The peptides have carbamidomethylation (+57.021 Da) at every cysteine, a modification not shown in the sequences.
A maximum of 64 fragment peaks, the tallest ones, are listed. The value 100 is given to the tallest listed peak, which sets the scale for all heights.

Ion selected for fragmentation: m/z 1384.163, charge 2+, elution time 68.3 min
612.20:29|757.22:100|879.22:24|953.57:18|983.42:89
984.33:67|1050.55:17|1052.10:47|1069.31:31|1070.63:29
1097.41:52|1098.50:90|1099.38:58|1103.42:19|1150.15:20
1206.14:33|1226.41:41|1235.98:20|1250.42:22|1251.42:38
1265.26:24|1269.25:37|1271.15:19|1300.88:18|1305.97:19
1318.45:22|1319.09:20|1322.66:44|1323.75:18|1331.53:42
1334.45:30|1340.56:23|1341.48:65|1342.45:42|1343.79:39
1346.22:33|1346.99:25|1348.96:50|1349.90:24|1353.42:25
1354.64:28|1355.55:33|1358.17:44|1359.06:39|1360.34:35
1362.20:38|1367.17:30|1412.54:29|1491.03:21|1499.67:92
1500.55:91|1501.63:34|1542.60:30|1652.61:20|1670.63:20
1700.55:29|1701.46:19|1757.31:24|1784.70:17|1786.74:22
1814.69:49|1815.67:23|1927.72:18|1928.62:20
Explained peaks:
- y7, 757.22
- y9, 983.42
- y10, 1097.41
- y11, 1226.41
- y12, 1341.48
- y13, 1412.54
- y14, 1499.67
- y17, 1814.69
- y18, 1927.72
- y20++, 1069.31
- y23++, 1206.14
- b13, 1355.55
- b16, 1670.63
- b17, 1784.70
- b6-H2O, 612.20
- b12-H2O, 1250.42
- b12-NH3, 1251.42
- b16-H2O, 1652.61
- y9 M+1, 984.33
- y12 M+1, 1342.45
- y14 M+1, 1500.55
- y17 M+1, 1815.67
- y18 M+1, 1928.62
Possible identities: {"NLEDGTPIIDSISADENPEPVDAVEK": "90%"}
Formula: C117H187N29O48 | Bonds covered: 11 of 25 | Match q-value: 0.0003 | Measured neutral mass: 2766.311 Da | Residues whose order the peaks leave open: N1-E3, D4-T6, P7-I8, D10-I12, P18-E19, P20-K26

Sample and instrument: Proteolysis was carried out with trypsin. Fragmentation mode: CID. MS2 resolution: low (0.5 m/z tolerance).